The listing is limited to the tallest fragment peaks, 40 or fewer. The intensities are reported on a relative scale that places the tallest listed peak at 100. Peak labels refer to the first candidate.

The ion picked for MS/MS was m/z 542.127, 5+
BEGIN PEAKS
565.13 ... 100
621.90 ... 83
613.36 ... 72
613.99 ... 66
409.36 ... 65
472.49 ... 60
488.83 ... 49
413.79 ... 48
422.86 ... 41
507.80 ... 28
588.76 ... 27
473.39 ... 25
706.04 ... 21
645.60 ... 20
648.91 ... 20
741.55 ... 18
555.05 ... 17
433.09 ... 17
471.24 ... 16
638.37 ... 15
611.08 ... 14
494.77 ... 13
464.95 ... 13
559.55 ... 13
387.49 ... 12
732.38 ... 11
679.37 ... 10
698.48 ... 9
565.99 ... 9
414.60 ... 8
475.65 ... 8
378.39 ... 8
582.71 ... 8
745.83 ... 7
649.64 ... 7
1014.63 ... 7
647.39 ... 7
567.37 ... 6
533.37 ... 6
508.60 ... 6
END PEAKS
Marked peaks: 422.86 [b(6)(2+)] | 565.13 [y(6)(2+) or y(12)(3+)] | 588.76 [y(13)(3+)] | 613.36 [y(7)(2+)] | 621.90 [y(14)(3+)] | 645.60 [y(15)(3+)] | 647.39 [b(11)-H2O(2+)] | 648.91 [y(8)(2+)] | 679.37 [y(16)(3+)] | 698.48 [y(9)(2+)] | 706.04 [b(12)(2+)] | 732.38 [b(13)-H2O(2+)] | 741.55 [b(13)(2+)] | 1014.63 [b(8)]
Peptide call: [TMT6plex]-QGQETAVAPSLVAPALNK[TMT6plex]PK[TMT6plex] (prob. 99%)
Modified residues: a TMT 6/10/11-plex tag on the N-terminus, a TMT 6/10/11-plex tag on K18 and a TMT 6/10/11-plex tag on K20
Molecular formula: C113[13C]12H211N28[15N]3O34
Monoisotopic mass: 2705.6048 Da
Share of listed intensity explained: 45%
Bonds covered: 8 of 19
Protein match: Microtubule-associated protein RP/EB family member 1 (MAPRE1, Q15691)
Species: Homo sapiens
Stretches of unproven order: Q1-E4, P9-L11, P14-K20

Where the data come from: Sample origin: Homo sapiens. Sample details: fraction: 17. The protease used was trypsin. The peptide ions were fragmented by CID; the mass spectrometer was Orbitrap Fusion Lumos. The fragment scans are low resolution (about ±0.5 m/z).